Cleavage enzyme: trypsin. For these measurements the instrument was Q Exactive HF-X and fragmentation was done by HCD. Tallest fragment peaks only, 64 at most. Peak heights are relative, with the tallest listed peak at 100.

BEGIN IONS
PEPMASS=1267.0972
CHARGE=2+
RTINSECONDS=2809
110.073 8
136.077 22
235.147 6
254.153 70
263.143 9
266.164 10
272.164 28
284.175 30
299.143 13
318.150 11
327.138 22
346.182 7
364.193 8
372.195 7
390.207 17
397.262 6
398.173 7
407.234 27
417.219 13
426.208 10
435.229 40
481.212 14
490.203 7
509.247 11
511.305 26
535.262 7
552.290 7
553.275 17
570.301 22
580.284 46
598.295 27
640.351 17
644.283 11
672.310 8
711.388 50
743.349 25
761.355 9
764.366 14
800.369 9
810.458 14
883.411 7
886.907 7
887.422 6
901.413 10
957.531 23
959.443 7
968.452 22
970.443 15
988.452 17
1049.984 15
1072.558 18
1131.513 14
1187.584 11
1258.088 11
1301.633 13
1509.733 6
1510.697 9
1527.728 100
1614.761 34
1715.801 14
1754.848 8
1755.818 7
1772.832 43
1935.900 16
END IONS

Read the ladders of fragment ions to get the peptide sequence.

The neutral mass is 2532.180 Da for the 2+ precursor at m/z 1267.0972.

The y ions, taken from the C-terminus, build up from water plus a proton (19.018):
y2 284.175: +265.157 = a mass that would fit H + K
y3 397.262: +113.087 = L/I
y4 511.305: +114.043 = N
y5 640.351: +129.046 = E
y6 711.388: +71.037 = A
y7 810.458: +99.070 = V
y8 957.531: +147.073 = F
y9 1072.558: +115.027 = D
y10 1187.584: +115.026 = D
y11 1301.633: +114.049 = N
y13 1527.728: +226.095 = a mass that would fit E + P
y14 1614.761: +87.033 = S
y15 1715.801: +101.040 = T
y16 1772.832: +57.031 = G
y17 1935.900: +163.068 = Y
End of the y ladder to MH+: 597.29 = a stretch that the mass alone does not identify

b ions: N-terminus first, starting mass one proton (1.007):
b? 272.164: +271.157 = a stretch that the mass alone does not identify
b? 435.229: +163.065 = Y
b? 598.295: +163.066 = Y
b? 761.355: +163.060 = Y

Together the steps give [271.157 Da]YYYGTS[226.095 Da]NDDFVAENL[265.157 Da], with each open stretch written as its mass. Each L may be isoleucine.

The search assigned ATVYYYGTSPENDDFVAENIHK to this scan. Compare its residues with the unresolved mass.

The gap of 271.157 is ATV, calculated 271.153.
The gap of 226.095 is PE, calculated 226.095.
The gap of 265.157 is HK, calculated 265.154.
Its calculated mass is 2532.144 Da, and the precursor gives 2532.180.

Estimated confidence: 0.99
Matched peaks:
H immonium: 110.073
Y immonium: 136.077
int. VY-CO: 235.147
b3-H2O: 254.153
int. VY: 263.143
y2-H2O: 266.164
b3: 272.164
y2: 284.175
int. YY-CO: 299.143
int. YY: 327.138
int. TVY-H2O: 346.182
int. TVY: 364.193
y3: 397.262
a4: 407.234
b4-H2O: 417.219
int. VYY: 426.208
b4: 435.229
int. YYY: 490.203
y4: 511.305
a5: 570.301
b5-H2O: 580.284
b5: 598.295
y5: 640.351
y6: 711.388
b6-H2O: 743.349
b6: 761.355
y13^2: 764.366
b7-H2O: 800.369
y7: 810.458
b8-H2O: 901.413
y8: 957.531
y17-H2O^2: 959.443
y17^2: 968.452
b9-H2O: 988.452
y18^2: 1049.984
y9: 1072.558
y19^2: 1131.513
y10: 1187.584
precursor-H2O^2: 1258.088
y11: 1301.633
y13-NH3: 1510.697
y13: 1527.728
y14: 1614.761
y15: 1715.801
y16-NH3: 1755.818
y16: 1772.832
y17: 1935.900